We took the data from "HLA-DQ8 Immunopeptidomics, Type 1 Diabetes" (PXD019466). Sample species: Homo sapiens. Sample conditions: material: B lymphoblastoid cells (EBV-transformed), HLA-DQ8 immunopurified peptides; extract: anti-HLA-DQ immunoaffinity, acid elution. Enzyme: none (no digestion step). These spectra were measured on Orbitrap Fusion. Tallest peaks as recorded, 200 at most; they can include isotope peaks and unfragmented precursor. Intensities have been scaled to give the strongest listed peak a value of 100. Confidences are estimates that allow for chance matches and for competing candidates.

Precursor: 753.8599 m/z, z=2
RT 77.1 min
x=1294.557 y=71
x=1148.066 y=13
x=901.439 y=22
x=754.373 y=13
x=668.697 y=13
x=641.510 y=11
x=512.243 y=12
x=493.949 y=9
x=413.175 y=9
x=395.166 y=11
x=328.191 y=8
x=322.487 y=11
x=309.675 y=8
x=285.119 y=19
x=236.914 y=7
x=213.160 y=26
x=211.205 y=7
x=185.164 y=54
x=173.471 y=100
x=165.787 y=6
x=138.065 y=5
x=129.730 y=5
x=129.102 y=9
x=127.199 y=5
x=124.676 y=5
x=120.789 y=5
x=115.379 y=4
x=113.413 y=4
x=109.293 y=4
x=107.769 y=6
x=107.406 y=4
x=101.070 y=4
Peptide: LVDDYFELVQHE (confidence 99%)
Monoisotopic mass: 1505.7038 Da; Error: +0.9 ppm; Bonds covered: 6 of 11; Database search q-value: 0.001; Residues whose order the peaks leave open: L1-V2, D4-Y5, F6-L8, H11-E12
Peak identities: 101.070 imm(Q); 185.164 a2; 213.160 b2; 285.119 y2; 328.191 b3; 395.166 y3-H2O; 413.175 y3; 512.243 y4; 901.439 y7; 1294.557 y10